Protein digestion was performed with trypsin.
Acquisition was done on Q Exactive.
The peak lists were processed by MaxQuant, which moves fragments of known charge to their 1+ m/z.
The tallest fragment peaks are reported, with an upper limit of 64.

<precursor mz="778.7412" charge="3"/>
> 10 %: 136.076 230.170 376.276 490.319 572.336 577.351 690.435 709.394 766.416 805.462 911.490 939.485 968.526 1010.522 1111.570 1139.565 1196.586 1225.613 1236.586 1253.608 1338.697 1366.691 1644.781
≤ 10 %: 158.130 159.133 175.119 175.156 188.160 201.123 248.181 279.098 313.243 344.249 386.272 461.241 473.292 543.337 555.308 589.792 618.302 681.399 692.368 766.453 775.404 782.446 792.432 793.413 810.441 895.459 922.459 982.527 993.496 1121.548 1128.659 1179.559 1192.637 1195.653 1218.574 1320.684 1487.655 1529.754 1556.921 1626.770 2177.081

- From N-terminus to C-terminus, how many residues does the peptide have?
  A total of 17 residues.

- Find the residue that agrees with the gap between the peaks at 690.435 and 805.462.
  Subtraction gives 115.027, which matches the residue mass of aspartate (D) (115.027).

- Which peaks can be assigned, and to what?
  Y immonium 136.08
int IS 201.12
tag ion 230.17
int YD 279.10
y1 376.28
b1 386.27
b6-H2O^2+ 461.24
y2-NH3 473.29
y2 490.32
b3-NH3 555.31
b3 572.34
y3 577.35
b9-H2O^2+ 589.79
b10-H2O^2+ 618.30
a4 681.40
y4 690.44
b4-NH3 692.37
b4 709.39
a5 782.45
b5-H2O 792.43
b5-NH3 793.41
y5 805.46
b5 810.44
a6 911.49
b6-NH3 922.46
b6 939.49
y6 968.53
a7 982.53
b7-NH3 993.50
b7 1010.52
a8 1111.57
b8-H2O 1121.55
b8 1139.57
b9-NH3 1179.56
y9 1195.65
b9 1196.59
a10 1225.61
b10-NH3 1236.59
b10 1253.61
a11 1338.70
b11 1366.69
b12 1529.75
b13-H2O 1626.77
b13 1644.78

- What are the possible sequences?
  [TMT6plex]-RGEHTEAEGGIYDISNK[TMT6plex]
Probability: 99%

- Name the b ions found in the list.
  b1, b3, b4, b5, b6, b7, b8, b9, b10, b11, b12 and b13.

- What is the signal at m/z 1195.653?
  That's y9 at m/z 1195.653, in other words the last 9 residues (GGIYDISNK), charge 1+.

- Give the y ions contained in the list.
  y1, y2, y3, y4, y5, y6 and y9.